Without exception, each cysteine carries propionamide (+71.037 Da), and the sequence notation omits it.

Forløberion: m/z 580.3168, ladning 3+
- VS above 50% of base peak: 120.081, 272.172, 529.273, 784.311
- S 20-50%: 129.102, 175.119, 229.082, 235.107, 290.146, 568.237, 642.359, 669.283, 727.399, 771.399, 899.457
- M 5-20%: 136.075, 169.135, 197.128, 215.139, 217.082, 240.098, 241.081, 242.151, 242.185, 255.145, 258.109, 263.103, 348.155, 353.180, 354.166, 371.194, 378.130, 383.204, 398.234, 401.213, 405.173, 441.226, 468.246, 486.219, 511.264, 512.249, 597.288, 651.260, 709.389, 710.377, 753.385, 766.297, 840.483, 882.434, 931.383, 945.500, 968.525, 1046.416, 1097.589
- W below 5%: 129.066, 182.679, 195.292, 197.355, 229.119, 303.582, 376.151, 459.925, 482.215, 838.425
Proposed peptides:
* LKDLQELQELQEPR, 99%
Modified residues: none
Monoisotopic mass: 1737.9261 Da
Intensity explained: 41%
Cleavages seen: 9 of 13
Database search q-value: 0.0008
Protein match: Guanylin (GUCA2A, E1BIM0)
Location: 76-89
Species: Bos taurus
Precursor neutral mass: 1737.929 Da
Annotation: 529.273 y4 | 272.172 y2 | 771.399 y6 | 175.119 y1 | 642.359 y5 | 899.457 y7 | 727.399 b6 | 882.434 y7-NH3 | 255.145 y2-NH3 | 401.213 y3 | 840.483 b7 | 512.249 y4-NH3 | 371.194 internal LQE | 486.219 internal DLQE | 242.185 b2 | 353.180 internal LQE-H2O | 383.204 y3-H2O | 710.377 b6-NH3 | 468.246 internal LQEP | 709.389 b6-H2O | 441.226 y7-H2O++ | 1097.589 b9 | 511.264 y4-H2O | 753.385 y6-H2O

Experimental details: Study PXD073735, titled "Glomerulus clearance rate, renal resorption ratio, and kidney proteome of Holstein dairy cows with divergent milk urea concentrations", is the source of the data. Material from Bos taurus was analysed. Experimental condition: strain: German Holstein; material: kidney cortex and medulla; medium: total mixed ration, 15% crude protein. Digestion was done with trypsin. What were the spectra measured on? Q Exactive HF.